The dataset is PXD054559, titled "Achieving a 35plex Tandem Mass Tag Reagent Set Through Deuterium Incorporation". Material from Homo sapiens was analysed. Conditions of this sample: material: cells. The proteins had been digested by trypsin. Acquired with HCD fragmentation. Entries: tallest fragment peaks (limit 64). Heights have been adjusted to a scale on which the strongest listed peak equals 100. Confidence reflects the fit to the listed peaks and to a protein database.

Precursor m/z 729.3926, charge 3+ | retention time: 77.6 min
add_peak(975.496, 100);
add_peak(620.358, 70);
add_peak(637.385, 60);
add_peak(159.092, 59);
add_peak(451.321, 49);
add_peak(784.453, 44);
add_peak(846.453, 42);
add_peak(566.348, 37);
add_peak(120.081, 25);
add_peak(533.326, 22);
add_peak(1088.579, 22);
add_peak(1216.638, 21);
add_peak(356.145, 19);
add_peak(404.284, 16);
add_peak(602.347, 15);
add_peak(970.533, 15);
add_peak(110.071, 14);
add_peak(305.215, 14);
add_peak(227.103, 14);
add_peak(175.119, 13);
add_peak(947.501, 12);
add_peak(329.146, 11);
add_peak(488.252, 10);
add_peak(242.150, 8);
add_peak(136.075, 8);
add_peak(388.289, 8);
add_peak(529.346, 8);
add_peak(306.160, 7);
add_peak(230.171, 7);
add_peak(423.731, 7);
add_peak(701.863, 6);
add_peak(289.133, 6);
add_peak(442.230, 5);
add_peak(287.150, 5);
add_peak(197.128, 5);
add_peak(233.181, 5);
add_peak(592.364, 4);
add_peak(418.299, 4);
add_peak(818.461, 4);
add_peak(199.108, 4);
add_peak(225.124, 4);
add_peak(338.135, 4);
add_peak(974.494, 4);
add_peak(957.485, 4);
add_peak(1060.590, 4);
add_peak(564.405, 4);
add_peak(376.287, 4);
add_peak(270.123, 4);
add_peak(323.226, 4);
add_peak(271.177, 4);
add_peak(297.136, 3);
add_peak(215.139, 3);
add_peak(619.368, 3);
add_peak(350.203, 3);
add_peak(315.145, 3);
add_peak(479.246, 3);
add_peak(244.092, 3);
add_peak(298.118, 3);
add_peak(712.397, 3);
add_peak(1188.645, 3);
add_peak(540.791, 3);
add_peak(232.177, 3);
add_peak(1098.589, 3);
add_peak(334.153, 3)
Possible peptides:
1) (+304.21)-VESPEEIQWFADK(+304.21)	near certain
Precursor error: +0.3 ppm
Intensity explained: 81%
Backbone bonds with an ion: 11 of 12
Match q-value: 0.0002
Source protein: Citramalyl-CoA lyase, mitochondrial (CLYBL, Q8N0X4)
Protein's organism: Homo sapiens
Fragment annotation: 120.08: immonium F, 159.09: immonium W, 199.11: int. PE-CO, 227.10: int. PE, 242.15: int. IQ, 287.15: int. QW-CO, 305.22: whole tag, 306.16: int. WF-CO, 315.15: int. QW, 334.15: int. WF, 338.14: int. PEE-H2O, 356.15: int. PEE, 376.29: a1+, 404.28: b1+, 451.32: y1+, 533.33: b2+, 540.79: y6-H2O++, 566.35: y2+, 592.36: a3+, 602.35: b3-H2O+, 619.37: y3-H2O+, 620.36: b3+, 637.39: y3+, 784.45: y4+, 818.46: a5+, 846.45: b5+, 947.50: a6+, 957.49: b6-H2O+, 970.53: y5+, 975.50: b6+, 1060.59: a7+, 1088.58: b7+, 1098.59: y6+, 1188.65: a8+, 1216.64: b8+